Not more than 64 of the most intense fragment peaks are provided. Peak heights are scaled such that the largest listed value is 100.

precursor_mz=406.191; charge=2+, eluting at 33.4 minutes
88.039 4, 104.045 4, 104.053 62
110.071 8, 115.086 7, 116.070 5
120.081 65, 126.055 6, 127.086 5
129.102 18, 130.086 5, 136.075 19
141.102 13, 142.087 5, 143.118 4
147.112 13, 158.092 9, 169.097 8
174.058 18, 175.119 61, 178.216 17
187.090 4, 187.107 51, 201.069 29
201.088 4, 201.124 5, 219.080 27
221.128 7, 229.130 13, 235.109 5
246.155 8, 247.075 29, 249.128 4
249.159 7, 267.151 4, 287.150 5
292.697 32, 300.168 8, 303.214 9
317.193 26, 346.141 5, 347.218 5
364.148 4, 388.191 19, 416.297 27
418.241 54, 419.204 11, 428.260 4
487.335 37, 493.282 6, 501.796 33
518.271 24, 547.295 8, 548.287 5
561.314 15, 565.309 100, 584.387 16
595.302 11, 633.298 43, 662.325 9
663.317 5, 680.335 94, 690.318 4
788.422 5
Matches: {"MDFTAAR": 0.99}
Modifications: none | Elemental formula: C34H54N10O11S | Monoisotopic mass: 810.3694 Da | Intensity explained: 50% | Cleavages seen: 6 of 6 | Neutral mass: 810.367 Da | Order not fixed by the main ion series: none
Explained peaks:
88.039 4 [imm D], 104.045 4 [?], 104.053 62 [imm M]
110.071 8 [?], 115.086 7 [?], 116.070 5 [?]
120.081 65 [imm F], 126.055 6 [?], 127.086 5 [?]
129.102 18 [?], 130.086 5 [?], 136.075 19 [?]
141.102 13 [?], 142.087 5 [?], 143.118 4 [?]
147.112 13 [?], 158.092 9 [y(1)-NH3], 169.097 8 [?]
174.058 18 [?], 175.119 61 [y(1)], 178.216 17 [?]
187.090 4 [?], 187.107 51 [?], 201.069 29 [?]
201.088 4 [?], 201.124 5 [?], 219.080 27 [a(2)]
221.128 7 [?], 229.130 13 [y(2)-NH3], 235.109 5 [?]
246.155 8 [y(2)], 247.075 29 [b(2)], 249.128 4 [?]
249.159 7 [?], 267.151 4 [?], 287.150 5 [?]
292.697 32 [?], 300.168 8 [y(3)-NH3], 303.214 9 [?]
317.193 26 [y(3)], 346.141 5 [internal DFT-H2O], 347.218 5 [?]
364.148 4 [internal DFT], 388.191 19 [?], 416.297 27 [?]
418.241 54 [y(4)], 419.204 11 [?], 428.260 4 [?]
487.335 37 [?], 493.282 6 [?], 501.796 33 [?]
518.271 24 [?], 547.295 8 [y(5)-H2O], 548.287 5 [y(5)-NH3]
561.314 15 [?], 565.309 100 [y(5)], 584.387 16 [?]
595.302 11 [?], 633.298 43 [?], 662.325 9 [y(6)-H2O]
663.317 5 [?], 680.335 94 [y(6)], 690.318 4 [?]
788.422 5 [?]
Probable co-eluting peptide: DVFRDPALKR, charge 3, m/z 406.23; its peaks: y(2) 303.214, y(3) 416.297, y(4) 487.335, b(4) 518.271, y(5) 584.387, b(5) 633.298

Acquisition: The sample comes from Homo sapiens. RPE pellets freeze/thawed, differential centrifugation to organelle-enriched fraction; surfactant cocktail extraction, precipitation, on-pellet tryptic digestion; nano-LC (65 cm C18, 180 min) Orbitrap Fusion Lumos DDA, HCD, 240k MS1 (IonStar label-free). Proteins were cut into peptides with trypsin. The mass spectrometer was Orbitrap Fusion Lumos.